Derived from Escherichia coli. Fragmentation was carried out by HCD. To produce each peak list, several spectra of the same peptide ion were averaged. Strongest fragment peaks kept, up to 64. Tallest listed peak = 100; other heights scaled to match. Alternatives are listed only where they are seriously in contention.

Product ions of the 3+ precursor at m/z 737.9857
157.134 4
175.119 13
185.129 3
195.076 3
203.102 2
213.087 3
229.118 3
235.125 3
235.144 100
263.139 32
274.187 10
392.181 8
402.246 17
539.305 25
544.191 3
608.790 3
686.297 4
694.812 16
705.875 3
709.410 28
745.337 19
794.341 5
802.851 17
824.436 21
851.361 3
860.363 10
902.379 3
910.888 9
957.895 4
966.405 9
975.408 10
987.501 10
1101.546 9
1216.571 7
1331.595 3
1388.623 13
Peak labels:
y1 +R: 175.119
y2 +V: 274.187
y3 +Q: 402.246
y4 +H: 539.305
y6 +GL: 709.410
y7 +D: 824.436
y8 +Y: 987.501
y9 +N: 1101.546
y10 +D: 1216.571
y10^2: 608.790
y11 +D: 1331.595
y12 +G: 1388.623
y12^2: 694.812
y13^2 +T: 745.337
y14^2 +N(deam): 802.851
y15^2 +D: 860.363
y16^2 +T: 910.888
y17^2 +E: 975.408
b2 +YV: 263.139
b3 +E: 392.181
y12-NH3^2: 686.297
y14-NH3^2: 794.341
y15-H2O^2: 851.361
y16-NH3^2: 902.379
y17-H2O^2: 966.405
a2: 235.144
int. VE: 229.118
Call: YVETDN(deam)TGDDNYDGLHQVR [0.99]
Chemical formula: C92H134N26O38
Matched intensity: 94%
From protein: Dimethyl sulfoxide reductase DmsA (dmsA, P18775)
Residues: 84-102